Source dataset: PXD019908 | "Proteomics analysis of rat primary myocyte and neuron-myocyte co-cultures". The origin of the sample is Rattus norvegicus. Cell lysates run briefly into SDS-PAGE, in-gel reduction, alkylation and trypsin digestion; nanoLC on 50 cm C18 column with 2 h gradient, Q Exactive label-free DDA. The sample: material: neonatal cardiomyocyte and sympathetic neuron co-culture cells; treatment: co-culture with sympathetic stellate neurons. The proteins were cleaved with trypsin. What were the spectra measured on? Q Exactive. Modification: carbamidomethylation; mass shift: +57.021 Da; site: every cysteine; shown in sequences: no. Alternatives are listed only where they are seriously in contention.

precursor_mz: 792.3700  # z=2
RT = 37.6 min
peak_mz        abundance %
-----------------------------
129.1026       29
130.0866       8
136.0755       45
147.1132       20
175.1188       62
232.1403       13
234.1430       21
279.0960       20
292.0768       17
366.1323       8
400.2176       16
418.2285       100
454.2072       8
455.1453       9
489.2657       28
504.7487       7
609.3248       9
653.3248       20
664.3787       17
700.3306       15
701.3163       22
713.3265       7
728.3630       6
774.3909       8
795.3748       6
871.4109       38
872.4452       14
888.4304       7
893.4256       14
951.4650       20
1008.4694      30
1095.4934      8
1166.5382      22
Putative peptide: YDSPLHSASHAPSSK
ID confidence: strong
Alternative assignments: none in contention
Share of listed intensity explained: 63%
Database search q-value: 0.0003
Peak identities: y1-H2O+ at 129.1026, y1-NH3+ at 130.0866, Imm-Y at 136.0755, y1+ at 147.1132, y2+ at 234.1430, b2+ at 279.0960, b3+ at 366.1323, y4-H2O+ at 400.2176, y4+ at 418.2285, y5+ at 489.2657, y10++ at 504.7487, y13++ at 653.3248, b6+ at 713.3265, b8+ at 871.4109, y10+ at 1008.4694, b10+ at 1095.4934, b11+ at 1166.5382